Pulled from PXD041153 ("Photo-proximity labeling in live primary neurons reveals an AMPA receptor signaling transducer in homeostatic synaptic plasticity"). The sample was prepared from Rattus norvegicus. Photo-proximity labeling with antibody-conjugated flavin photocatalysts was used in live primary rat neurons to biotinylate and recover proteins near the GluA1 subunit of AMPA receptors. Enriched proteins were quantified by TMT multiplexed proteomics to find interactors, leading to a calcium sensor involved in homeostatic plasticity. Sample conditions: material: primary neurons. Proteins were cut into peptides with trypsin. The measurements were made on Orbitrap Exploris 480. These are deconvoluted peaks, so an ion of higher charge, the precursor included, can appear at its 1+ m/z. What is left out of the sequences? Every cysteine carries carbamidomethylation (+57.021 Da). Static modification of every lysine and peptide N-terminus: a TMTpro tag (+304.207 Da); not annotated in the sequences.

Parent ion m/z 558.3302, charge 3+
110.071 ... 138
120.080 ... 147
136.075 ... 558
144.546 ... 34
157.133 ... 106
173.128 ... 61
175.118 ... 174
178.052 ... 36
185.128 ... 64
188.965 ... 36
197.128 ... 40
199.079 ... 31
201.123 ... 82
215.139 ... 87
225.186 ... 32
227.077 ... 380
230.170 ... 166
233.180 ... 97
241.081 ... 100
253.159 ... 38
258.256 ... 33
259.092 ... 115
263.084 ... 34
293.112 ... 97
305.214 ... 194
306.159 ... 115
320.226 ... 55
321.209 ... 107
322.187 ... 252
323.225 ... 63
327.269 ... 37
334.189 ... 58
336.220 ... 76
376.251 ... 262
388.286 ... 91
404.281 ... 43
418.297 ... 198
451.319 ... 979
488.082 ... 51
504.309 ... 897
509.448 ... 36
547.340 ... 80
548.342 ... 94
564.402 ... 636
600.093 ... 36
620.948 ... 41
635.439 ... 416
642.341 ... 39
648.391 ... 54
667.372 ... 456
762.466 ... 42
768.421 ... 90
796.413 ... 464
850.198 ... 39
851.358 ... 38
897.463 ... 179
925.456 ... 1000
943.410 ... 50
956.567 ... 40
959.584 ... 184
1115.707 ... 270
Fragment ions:
y1+	451.319
y2+	564.402
y3+	635.439
b1+	376.251
b2+	504.309
b3+	667.372
b4+	796.413
b5+	925.456
a4+	768.421
a5+	897.463
int(IA-CO)	157.133
int(IA)	185.128
int(EE-H2O)	241.081
int(EE)	259.092
int(YE)	293.112
Y immonium	136.075
tag ion	305.214
First choice: AQYEEIALK
Probability: 99%
Mods: only the fixed ones | Calculated mass: 1671.9693 Da | Error: -0.3 ppm | Explained intensity: 63% | Precursor neutral mass: 1671.969 Da | Residues the ladder does not order: none